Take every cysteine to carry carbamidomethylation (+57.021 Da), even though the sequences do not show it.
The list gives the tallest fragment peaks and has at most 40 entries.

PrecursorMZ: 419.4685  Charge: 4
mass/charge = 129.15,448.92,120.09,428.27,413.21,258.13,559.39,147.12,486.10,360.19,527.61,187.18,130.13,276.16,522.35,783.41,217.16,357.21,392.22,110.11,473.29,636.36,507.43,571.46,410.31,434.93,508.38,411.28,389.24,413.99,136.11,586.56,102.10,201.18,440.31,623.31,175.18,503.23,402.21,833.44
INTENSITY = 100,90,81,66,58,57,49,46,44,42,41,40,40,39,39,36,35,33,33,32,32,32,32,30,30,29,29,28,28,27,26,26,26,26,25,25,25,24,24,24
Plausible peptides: {"KVEAIM[Oxidation]HAFENLEK": "99%"}
Molecular formula: C74H119N19O23S
Error: +0.1 ppm
Share of listed intensity explained: 44%
Bond coverage: 9 of 13
Stretches of unproven order: K1-E3, I5-H7
Marked peaks: 110.11 = H immonium; 120.09 = F immonium; 129.15 = y1-H2O; 147.12 = y1; 276.16 = y2; 357.21 = b3; 389.24 = y3; 413.21 = b7 2+; 428.27 = b4; 448.92 = b8 2+; 503.23 = y4; 522.35 = b9 2+; 586.56 = b10 2+; 833.44 = y7-NH3

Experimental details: Proteins were subjected to digestion with trypsin. Precursor fragmentation: HCD. The fragment scans are low resolution (about ±0.5 m/z).